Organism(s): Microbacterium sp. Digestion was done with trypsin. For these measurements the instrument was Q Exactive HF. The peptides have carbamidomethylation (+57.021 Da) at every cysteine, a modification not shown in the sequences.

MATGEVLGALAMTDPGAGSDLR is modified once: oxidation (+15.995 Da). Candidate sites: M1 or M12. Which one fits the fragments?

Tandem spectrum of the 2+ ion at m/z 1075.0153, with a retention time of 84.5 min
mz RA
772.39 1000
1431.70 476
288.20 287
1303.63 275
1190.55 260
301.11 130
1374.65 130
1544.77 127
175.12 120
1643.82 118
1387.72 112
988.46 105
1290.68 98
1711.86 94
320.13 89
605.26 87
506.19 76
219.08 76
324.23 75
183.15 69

The answer is M1, corresponding to M[+15.9949]ATGEVLGALAMTDPGAGSDLR. Checked against y12 at 1190.55, y13 at 1303.63 and y15 at 1431.70: M1 fits, no fit for M12.

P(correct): 0.99
Peak assignments: y1 175.12, b2 219.08, y2 288.20, b3 320.13, b5 506.19, b6 605.26, y8 772.39, y10 988.46, y12 1190.55, y13 1303.63, y14 1374.65, y15 1431.70, y16 1544.77